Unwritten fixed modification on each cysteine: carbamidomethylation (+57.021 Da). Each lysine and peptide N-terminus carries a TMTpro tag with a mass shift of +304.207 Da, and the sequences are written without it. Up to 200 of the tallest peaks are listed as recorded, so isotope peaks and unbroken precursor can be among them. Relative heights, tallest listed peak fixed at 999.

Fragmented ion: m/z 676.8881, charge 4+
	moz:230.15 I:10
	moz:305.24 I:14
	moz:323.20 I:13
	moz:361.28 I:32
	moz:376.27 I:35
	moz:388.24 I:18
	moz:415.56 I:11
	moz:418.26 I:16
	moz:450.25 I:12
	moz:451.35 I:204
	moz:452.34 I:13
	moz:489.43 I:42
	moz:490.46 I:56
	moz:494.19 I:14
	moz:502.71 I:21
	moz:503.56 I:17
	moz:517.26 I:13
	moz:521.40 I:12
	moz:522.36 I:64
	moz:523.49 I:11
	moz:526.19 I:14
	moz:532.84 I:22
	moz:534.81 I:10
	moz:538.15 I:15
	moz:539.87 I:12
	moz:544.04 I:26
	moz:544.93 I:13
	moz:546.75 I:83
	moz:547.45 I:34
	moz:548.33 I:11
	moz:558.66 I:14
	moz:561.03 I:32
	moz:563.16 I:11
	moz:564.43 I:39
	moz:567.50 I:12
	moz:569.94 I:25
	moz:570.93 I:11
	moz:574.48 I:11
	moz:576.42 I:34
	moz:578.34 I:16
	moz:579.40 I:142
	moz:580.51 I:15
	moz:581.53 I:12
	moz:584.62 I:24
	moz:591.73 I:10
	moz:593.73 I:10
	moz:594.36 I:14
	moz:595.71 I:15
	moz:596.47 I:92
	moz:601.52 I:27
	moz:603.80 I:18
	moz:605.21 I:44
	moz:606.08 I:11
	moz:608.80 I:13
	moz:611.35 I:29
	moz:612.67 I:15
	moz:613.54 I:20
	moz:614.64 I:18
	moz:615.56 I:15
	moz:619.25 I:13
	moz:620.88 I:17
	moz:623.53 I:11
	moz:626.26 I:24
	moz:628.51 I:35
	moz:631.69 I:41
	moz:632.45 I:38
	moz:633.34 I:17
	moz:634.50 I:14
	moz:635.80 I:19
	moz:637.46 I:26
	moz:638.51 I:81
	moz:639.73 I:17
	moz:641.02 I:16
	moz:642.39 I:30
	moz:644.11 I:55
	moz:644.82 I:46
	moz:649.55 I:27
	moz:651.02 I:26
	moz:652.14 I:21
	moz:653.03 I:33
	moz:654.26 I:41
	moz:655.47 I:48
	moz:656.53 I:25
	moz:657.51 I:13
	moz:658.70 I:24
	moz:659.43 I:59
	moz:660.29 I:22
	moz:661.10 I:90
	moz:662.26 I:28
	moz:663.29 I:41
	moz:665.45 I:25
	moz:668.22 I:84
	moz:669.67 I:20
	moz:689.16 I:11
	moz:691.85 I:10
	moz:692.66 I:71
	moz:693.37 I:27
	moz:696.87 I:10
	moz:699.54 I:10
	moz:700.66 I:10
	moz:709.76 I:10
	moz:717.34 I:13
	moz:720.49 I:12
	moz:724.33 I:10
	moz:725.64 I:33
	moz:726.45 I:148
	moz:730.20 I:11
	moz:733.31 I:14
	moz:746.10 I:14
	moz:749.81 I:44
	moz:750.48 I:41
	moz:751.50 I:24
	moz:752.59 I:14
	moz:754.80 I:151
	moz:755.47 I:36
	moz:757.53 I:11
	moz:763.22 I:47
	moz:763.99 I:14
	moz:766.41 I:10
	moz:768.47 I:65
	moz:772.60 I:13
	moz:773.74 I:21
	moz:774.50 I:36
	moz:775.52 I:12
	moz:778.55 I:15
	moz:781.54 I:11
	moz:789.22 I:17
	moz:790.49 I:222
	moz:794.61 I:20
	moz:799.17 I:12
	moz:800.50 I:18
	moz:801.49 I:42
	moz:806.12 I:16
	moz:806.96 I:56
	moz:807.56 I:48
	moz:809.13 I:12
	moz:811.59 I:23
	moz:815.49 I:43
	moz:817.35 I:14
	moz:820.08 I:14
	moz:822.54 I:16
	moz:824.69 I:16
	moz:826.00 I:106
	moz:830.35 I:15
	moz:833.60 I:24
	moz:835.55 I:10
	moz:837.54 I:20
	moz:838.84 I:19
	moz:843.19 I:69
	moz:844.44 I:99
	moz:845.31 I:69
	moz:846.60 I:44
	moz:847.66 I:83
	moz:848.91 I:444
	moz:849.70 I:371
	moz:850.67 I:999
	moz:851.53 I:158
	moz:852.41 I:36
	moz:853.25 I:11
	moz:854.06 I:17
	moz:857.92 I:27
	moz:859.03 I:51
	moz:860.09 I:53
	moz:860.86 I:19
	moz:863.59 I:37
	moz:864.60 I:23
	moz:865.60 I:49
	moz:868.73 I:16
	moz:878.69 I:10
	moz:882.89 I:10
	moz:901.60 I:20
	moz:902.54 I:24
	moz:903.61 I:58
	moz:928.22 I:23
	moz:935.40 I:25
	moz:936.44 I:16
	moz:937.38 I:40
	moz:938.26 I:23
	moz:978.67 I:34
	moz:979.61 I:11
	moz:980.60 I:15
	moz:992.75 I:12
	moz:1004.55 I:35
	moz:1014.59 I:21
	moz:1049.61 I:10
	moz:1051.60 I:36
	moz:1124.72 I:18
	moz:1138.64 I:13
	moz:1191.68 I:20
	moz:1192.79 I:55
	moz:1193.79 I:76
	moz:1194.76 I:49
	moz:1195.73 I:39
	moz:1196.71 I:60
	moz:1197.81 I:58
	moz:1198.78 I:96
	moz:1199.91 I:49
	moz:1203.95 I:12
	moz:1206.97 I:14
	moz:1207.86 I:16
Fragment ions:
- b4++, 546.75
- y9++, 661.10
- b14+++, 844.44
- b2 or y4, 850.67
- y6, 1004.55
Possible sequences:
1) LKEIYENMAPGENKR, probability 99%
Modified residues: only the fixed ones
Elemental formula: C101[13C]21H201N25[15N]6O34S
Calculated mass: 2703.5200 Da
Error: +1.2 ppm
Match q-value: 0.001
Species: Homo sapiens
Measured neutral mass: 2703.523 Da
Order not shown by the fragments: L1-I4, Y5-E6, N7-A9, P10-K14

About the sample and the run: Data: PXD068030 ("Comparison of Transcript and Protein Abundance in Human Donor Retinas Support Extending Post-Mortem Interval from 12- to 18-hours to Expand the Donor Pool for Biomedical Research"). This one is from Homo sapiens. Conditions of this sample: material: retina (macular punch inferior to fovea); mixed in multiplex: post-mortem interval 12 h and 18 h, 7 donors; fraction: high pH fraction 34% acetonitrile. The peptides come from proteins digested with trypsin. Spectra were recorded on Orbitrap Eclipse using CID fragmentation. Low-resolution MS/MS; allow 0.5 m/z on fragment masses.